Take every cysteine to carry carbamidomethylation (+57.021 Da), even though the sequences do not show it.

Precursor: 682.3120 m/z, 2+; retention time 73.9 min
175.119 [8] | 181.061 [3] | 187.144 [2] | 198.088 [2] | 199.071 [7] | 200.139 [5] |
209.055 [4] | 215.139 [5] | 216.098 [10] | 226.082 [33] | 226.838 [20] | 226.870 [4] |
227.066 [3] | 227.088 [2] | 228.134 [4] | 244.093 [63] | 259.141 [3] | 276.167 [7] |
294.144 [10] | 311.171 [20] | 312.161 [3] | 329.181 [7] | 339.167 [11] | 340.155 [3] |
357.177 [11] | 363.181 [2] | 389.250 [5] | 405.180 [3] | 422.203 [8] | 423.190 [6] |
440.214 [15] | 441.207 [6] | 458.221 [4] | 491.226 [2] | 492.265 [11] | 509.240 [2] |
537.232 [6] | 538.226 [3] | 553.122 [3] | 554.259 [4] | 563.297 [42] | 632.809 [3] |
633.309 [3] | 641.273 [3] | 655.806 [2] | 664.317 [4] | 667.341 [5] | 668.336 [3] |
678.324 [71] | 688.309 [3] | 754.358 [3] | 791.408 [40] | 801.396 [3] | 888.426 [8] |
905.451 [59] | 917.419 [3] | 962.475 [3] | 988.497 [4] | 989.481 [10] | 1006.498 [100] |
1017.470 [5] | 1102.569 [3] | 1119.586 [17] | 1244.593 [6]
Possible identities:
1. FANNYIYDMGR [low]
Neutral mass: 1362.609 Da
Peak labels:
y1	175.119
y3	363.181
y5	641.273
y6	754.358
y7	917.419

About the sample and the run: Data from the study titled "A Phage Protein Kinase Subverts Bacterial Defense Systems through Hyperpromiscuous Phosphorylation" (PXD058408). The sample was taken from Escherichia coli. Sample details: material: cells. Digested with trypsin. The spectra were recorded with HCD fragmentation.